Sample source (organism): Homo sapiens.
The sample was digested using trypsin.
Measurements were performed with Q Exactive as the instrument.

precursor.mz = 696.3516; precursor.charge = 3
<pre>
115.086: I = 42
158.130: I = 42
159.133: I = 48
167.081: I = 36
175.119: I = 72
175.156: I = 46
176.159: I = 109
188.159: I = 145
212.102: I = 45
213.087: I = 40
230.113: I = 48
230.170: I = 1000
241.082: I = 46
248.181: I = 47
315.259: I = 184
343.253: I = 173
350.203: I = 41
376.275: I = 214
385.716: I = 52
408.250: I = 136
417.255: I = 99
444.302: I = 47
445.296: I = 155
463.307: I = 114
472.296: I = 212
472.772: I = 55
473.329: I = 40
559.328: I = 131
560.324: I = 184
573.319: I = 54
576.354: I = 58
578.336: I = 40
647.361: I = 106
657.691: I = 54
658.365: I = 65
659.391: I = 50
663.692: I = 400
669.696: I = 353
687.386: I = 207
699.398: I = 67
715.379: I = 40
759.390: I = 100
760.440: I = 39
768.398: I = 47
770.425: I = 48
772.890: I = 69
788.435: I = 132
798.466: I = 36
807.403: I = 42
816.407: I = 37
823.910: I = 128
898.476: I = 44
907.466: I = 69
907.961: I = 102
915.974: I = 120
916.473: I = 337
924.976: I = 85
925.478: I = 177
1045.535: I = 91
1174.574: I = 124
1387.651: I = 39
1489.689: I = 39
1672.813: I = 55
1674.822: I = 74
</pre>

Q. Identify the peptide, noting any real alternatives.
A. (+229.16)-IESQTQEEVRDS(+79.97)K(+229.16)
Assignment confidence: 99%

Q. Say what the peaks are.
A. int(QT-18) 212.102, int(QT) 230.113, cleaved tag 230.170, a1 315.259, b1 343.253, y1 376.275, y5-98^2 408.250, a2 444.302, y2-98 445.296, b2 472.296, y6-98^2 472.772, b3 559.328, y3-98 560.324, a4 659.391, p-98^3 663.692, b4 687.386, b10^2 715.379, y11-98^2 759.390, a5 760.440, b5-18 770.425, b11^2 772.890, b5 788.435, b12-98^2 807.403, y12-98^2 823.910, b6-18 898.476, b7 1045.535, b8 1174.574

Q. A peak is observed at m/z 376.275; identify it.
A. The peak at m/z 376.275 comes from y1, that is, the last residue (K), charge 1+.

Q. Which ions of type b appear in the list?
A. b1, b2, b3, b4, b5, b7, b8, b10 and b11.